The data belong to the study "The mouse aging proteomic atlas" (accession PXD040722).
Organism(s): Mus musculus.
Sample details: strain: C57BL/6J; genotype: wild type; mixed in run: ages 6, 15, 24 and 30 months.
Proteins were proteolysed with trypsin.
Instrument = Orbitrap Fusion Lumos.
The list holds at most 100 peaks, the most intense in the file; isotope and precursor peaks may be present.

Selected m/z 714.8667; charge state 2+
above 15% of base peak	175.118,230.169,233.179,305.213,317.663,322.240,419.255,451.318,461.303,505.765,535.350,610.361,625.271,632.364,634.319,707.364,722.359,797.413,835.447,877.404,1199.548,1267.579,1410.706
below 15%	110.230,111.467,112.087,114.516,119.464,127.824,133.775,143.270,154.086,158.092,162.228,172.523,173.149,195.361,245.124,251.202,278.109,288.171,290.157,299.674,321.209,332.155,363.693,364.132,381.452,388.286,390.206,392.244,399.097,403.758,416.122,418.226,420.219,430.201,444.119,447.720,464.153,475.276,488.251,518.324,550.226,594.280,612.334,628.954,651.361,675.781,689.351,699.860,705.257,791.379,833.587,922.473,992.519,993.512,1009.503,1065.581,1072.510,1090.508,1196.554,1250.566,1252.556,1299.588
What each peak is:
112.087	immonium R-17
158.092	y1-17
175.118	y1
245.124	y2-17
305.213	whole tag
332.155	y3-17
392.244	b1
420.219	y4
594.280	y6
689.351	y7-18
707.364	y7
722.359	b4
835.447	b5
922.473	b6
1009.503	b7
Possible sequences:
* (tmtpro)-SQSDLSSASSR | confident, 99%
PTMs: a TMTpro tag on the N-terminus; Calculated monoisotopic mass: 1427.7177 Da; Cleavages seen: 6 of 10; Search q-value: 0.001; Taxon: Mus musculus; Measured neutral mass: 1427.719 Da